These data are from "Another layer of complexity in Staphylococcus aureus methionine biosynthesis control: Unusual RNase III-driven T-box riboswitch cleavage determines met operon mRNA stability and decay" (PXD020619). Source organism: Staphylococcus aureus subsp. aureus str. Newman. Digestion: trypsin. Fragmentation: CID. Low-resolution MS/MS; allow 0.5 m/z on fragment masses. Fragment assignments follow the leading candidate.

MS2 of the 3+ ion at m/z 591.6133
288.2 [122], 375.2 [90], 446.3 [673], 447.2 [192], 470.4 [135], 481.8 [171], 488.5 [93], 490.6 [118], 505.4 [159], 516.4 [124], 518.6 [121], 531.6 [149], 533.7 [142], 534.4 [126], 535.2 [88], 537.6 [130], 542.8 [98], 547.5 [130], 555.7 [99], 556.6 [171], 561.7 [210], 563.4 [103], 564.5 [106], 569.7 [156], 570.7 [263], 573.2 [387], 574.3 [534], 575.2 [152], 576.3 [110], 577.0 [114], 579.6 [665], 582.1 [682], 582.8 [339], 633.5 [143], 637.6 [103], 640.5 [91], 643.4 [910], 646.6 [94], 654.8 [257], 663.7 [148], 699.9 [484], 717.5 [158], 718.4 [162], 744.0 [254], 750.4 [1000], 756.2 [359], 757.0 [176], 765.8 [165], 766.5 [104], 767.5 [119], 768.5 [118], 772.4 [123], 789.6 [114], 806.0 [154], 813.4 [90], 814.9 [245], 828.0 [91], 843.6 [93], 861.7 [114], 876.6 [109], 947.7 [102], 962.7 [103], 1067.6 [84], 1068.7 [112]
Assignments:
505.4 → y8++
561.7 → y9++ +I
643.4 → y10++ +Y
699.9 → y11++ +I
750.4 → y12++ +T
814.9 → y13++ +E
843.6 → y14++ +G
375.2 → b4+
Possible peptides: {"SGETIYIHGFSYENR": "99%"}
Mods: none
Molecular formula: C79H113N21O26
Monoisotopic mass: 1771.8166 Da
Share of listed intensity explained: 24%
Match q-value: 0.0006
Protein: Uncharacterized protein (NWMN_1736, A0A0H3K974)
Protein positions: 125-139
Protein's organism: Staphylococcus aureus
Order not shown by the fragments: H8-R15